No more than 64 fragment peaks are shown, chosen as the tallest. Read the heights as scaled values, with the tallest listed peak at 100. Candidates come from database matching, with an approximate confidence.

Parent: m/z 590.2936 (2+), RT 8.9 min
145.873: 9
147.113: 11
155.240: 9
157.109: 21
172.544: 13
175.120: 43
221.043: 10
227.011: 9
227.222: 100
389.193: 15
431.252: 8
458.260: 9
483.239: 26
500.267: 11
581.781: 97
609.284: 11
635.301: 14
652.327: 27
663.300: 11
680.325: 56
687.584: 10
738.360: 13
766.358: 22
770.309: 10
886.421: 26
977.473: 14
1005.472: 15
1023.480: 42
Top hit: RHSGGGGAPPMR [near certain]
Modified residues: none
Theoretical neutral mass: 1178.5727 Da
Explained intensity: 63%
Bond coverage: 6 of 11
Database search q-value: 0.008
Organism: Danio rerio
Neutral mass: 1178.573 Da
Order taken from the database: S3-G7, P10-M11
Interpreted peaks:
m/z 175.120: y1
m/z 500.267: y4
m/z 886.421: y10
m/z 1023.480: y11
m/z 609.284: b7
m/z 680.325: b8
m/z 389.193: b9++
m/z 1005.472: b11
m/z 157.109: y1-H2O
m/z 483.239: y4-NH3
m/z 663.300: b8-NH3
m/z 652.327: a8
m/z 977.473: a11
m/z 581.781: precursor-NH3++

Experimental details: The analysed material came from Danio rerio. Proteins were subjected to digestion with trypsin. The data were collected using HCD fragmentation.